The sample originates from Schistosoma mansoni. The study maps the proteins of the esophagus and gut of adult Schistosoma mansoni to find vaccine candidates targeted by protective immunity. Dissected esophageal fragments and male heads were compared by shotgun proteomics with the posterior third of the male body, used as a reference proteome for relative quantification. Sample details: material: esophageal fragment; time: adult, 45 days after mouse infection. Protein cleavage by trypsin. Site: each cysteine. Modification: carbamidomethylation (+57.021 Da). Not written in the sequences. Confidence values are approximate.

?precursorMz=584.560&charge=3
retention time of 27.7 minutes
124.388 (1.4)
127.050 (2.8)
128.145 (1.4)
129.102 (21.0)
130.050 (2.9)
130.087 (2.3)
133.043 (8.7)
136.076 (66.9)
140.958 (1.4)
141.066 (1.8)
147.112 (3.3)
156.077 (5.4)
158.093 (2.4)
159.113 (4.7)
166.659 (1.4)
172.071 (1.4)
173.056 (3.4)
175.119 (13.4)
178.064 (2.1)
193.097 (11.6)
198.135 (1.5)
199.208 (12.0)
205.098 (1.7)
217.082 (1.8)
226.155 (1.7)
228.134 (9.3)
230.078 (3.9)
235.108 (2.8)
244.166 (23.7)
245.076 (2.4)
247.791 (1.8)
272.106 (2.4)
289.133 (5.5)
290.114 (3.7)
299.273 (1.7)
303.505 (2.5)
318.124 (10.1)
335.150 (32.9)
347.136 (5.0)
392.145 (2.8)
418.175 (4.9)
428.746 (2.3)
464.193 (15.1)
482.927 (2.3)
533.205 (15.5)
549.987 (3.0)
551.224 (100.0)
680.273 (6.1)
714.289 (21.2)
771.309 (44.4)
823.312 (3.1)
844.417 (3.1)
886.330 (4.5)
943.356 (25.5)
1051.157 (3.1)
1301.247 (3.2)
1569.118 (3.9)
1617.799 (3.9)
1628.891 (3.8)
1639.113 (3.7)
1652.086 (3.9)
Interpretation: CKEDFEGDGYSECR
Conf.: 98%
Theoretical neutral mass: 1750.6563 Da; Backbone bonds with an ion: 12 of 13; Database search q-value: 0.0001; Precursor neutral mass: 1750.658 Da; Order taken from the database: C1-K2
Matched peaks:
a1	133.043
immonium Y	136.076
y1-NH3	158.093
internal GD	173.056
y1	175.119
internal SE	217.082
internal GDG	230.078
internal ED	245.076
b2-NH3	272.106
b2	289.133
y2-NH3	318.124
y2	335.150
internal EDF	392.145
b3	418.175
y3	464.193
b4	533.205
y4	551.224
b5	680.273
y5	714.289
y6	771.309
y7	886.330
y8	943.356